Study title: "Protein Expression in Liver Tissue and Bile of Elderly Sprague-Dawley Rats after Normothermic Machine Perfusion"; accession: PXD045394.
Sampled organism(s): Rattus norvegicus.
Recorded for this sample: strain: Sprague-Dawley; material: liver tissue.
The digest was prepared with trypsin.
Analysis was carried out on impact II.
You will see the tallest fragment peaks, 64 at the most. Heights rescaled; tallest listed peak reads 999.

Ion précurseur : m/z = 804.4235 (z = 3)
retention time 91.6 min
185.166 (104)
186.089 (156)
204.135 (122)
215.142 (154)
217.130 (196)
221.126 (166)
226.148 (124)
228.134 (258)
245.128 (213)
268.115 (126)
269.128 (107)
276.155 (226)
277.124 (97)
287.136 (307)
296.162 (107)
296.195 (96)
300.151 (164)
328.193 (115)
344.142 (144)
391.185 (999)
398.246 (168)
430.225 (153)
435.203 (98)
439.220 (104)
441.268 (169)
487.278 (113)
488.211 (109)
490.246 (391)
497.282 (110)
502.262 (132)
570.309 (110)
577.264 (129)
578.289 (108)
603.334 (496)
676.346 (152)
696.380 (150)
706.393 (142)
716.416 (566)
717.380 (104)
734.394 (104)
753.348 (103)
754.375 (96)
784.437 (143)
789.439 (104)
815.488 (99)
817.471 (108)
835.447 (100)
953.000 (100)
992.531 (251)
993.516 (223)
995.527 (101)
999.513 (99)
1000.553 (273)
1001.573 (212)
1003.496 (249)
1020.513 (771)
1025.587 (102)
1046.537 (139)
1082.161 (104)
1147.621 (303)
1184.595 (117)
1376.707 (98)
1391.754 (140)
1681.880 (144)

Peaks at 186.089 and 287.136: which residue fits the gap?
Spacing 101.047 -> threonine (T), residue mass 101.048.

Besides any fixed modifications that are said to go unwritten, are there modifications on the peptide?
Negative.

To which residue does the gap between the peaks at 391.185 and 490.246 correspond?
The peaks are 99.061 apart, matching valine (V) with residue mass 99.068.

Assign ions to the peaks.
y2 +EK 276.155, y3 +D 391.185, y4 +V 490.246, y5 +L 603.334, y6 +L 716.416, y7 +V 815.488, y9 +GQ 1000.553, y10 +F 1147.621, y12 +PF 1391.754, y12 2+ 696.380, b2 +AN 186.089, b3 +T 287.136, b9 1020.513, b3-H2O 269.128, b9-NH3 1003.496, b9-NH3 2+ 502.262, b17-NH3 2+ 953.000, a9 992.531, int QV 228.134, int PF 245.128, int VDE 344.142, int LLVD 441.268, int PFFGQV 676.346

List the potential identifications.
1) ANTFYRPGLPFFGQVLLVDEK - secure

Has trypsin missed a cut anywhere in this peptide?
Missed sites: 0.

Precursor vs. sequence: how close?
m/z (calc) = 804.4301; error = -8.2 ppm.

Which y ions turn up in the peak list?
y2, y3, y4, y5, y6, y7, y9, y10 and y12.

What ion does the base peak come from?
m/z 391.185 corresponds to y3, i.e. the last 3 residues (DEK), charge 1+.